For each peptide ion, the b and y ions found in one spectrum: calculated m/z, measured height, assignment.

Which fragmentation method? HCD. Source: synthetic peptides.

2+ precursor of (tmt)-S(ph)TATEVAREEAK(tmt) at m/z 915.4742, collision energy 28
376.28:36 y(1)
397.17:20 b(1)
447.31:66 y(2)
516.31:18 y(7)++
576.36:26 y(3)
631.35:14 y(9)++
666.87:25 y(10)++
705.40:23 y(4)
717.39:100 y(11)++
932.54:30 y(6)
1031.60:39 y(7)
1160.65:11 y(8)
1332.73:14 y(10)
1433.78:19 y(11)

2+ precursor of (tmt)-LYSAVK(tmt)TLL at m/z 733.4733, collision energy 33
245.19:1 y(2)
343.25:66 b(1)
506.32:26 b(2)
560.86:49 b(6)++
593.35:13 b(3)
611.38:62 b(7)++
664.39:15 b(4)
667.93:100 b(8)++
703.49:18 y(4)
763.46:15 b(5)
802.56:8 y(5)
873.60:7 y(6)
960.63:15 y(7)
1123.69:25 y(8)

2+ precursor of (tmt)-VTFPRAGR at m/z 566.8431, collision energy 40
175.12:69 y(1)
232.14:9 y(2)
278.67:3 y(5)++
303.18:23 y(3)
329.24:69 b(1)
402.73:3 y(7)++
415.76:44 b(5)++
430.29:70 b(2)
451.28:8 b(6)++
479.79:14 b(7)++
556.33:16 y(5)
577.35:100 b(3)
674.41:2 b(4)
703.40:13 y(6)
804.45:32 y(7)
830.51:5 b(5)
901.55:3 b(6)

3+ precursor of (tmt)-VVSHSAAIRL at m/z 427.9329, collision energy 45
272.18:4 y(5)++
288.20:10 y(2)
326.70:6 b(4)++
329.24:100 b(1)
370.22:6 b(5)++
401.29:2 y(3)
428.31:68 b(2)
472.32:10 y(4)
515.34:52 b(3)
543.36:12 y(5)
630.39:16 y(6)

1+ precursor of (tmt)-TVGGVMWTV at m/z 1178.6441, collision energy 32
331.22:37 b(1)
405.21:2 y(3)
430.29:34 b(2)
487.31:22 b(3)
544.33:58 b(4)
643.40:100 b(5)
774.44:99 b(6)
960.52:33 b(7)
1061.57:19 b(8)

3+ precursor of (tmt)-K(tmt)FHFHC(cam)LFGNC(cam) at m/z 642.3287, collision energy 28
179.05:100 y(1)
293.09:26 y(2)
294.22:5 b(1)++
350.11:19 y(3)
436.28:14 b(3)++
497.18:18 y(4)
509.82:12 b(4)++
578.35:45 b(5)++
658.36:54 b(6)++
714.90:74 b(7)++
788.44:62 b(8)++
816.95:41 b(9)++
873.97:77 b(10)++

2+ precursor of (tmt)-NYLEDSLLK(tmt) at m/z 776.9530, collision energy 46
344.21:100 b(1)
376.28:35 y(1)
489.36:17 y(2)
507.28:51 b(2)
602.44:5 y(3)
620.36:16 b(3)
689.48:9 y(4)
749.40:10 b(4)
804.50:2 y(5)
864.43:36 b(5)
951.46:10 b(6)

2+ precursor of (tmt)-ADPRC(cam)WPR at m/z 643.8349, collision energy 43
175.12:33 y(1)
272.17:22 y(2)
301.21:24 b(1)
335.20:1 b(4)++
387.70:2 y(5)++
416.23:100 b(2)
436.22:32 y(6)++
458.25:7 y(3)
513.29:2 b(3)
618.28:27 y(4)
829.42:12 b(5)
871.44:8 y(6)